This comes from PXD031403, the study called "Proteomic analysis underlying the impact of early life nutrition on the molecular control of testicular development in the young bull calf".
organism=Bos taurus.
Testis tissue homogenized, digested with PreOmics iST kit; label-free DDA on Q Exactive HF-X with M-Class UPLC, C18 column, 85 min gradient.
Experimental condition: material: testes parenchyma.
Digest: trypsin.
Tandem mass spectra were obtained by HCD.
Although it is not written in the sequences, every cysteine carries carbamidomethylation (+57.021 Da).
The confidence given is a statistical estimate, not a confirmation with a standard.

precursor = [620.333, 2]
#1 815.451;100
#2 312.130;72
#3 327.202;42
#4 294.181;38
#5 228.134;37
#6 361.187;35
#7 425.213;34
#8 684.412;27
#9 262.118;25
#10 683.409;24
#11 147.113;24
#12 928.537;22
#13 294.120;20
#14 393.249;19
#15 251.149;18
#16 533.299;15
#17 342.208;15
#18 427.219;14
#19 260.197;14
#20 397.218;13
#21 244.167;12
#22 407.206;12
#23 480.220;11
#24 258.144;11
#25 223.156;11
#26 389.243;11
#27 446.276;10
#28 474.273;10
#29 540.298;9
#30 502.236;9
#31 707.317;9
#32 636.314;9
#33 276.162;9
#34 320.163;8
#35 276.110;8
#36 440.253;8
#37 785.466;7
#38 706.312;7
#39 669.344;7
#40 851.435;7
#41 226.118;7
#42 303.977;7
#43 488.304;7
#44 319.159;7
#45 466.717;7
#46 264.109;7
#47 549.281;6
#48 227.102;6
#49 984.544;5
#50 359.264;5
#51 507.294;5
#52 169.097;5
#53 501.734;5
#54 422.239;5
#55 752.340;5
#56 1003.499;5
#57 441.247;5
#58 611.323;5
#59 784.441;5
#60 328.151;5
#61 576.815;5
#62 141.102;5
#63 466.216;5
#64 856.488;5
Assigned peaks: 147.113 y1 | 389.243 y3 | 488.304 y4 | 815.451 y7 | 928.537 y8 | 533.299 y9 2+ | 576.815 y10 2+ | 312.130 b3 | 425.213 b4 | 851.435 b8 | 258.144 y2-H2O | 294.120 b3-H2O | 407.206 b4-H2O | 397.218 a4 | 611.323 parent-H2O 2+ | 328.151 int(PTE) | 427.219 int(PTEV) | 540.298 int(PTEVI) | 669.344 int(PTEVIE)
Best match: SSHLPTEVIEK
P(correct): 0.99
Alternatives: none in contention
Elemental formula: C54H90N14O19 | Calculated monoisotopic mass: 1238.6507 Da | Source protein: Microtubule associated protein 1B (MAP1B, A0A3Q1MTY6) | Position in protein: 1339-1349 | Taxon: Bos taurus | Measured neutral mass: 1238.651 Da | Order taken from the database: P5-E7, I9-E10